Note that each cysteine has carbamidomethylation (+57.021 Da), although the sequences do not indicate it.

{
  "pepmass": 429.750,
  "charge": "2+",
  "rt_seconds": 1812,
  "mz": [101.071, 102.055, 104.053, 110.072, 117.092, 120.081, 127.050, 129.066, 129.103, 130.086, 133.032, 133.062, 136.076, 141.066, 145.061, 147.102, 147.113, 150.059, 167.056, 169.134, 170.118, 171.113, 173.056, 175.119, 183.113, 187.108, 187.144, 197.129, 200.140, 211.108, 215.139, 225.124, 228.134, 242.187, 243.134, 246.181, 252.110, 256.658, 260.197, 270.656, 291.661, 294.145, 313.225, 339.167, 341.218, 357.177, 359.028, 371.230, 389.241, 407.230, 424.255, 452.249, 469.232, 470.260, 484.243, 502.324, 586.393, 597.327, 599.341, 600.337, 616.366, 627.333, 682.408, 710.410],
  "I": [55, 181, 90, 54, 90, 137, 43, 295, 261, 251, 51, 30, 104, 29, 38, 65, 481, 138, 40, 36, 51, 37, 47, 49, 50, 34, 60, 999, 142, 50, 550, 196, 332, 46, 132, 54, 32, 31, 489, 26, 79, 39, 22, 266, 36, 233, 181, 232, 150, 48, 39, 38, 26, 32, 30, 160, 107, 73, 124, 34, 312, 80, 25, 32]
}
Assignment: EINLEIK
Estimated confidence: 95%
Lower-ranked matches: none
Chemical formula: C38H67N9O13 | Calculated monoisotopic mass: 857.4858 Da | Cleavages seen: 5 of 6
Interpreted peaks:
ion	m/z
a2	215.139
y2	260.197
y1	147.113
int. IN	228.134
y5	616.366
b3-18	339.167
y1-18	129.103
y1-17	130.086
b3	357.177
y3-18	371.230
b2-18	225.124
a1	102.055
y4	502.324
y3	389.241
int. IN-28	200.140
b2	243.134
y5-17	599.341
y2-18	242.187
b4-18	452.249
int. INL	341.218
b4	470.260

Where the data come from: Protease used: trypsin. Setup: Q Exactive HF, HCD.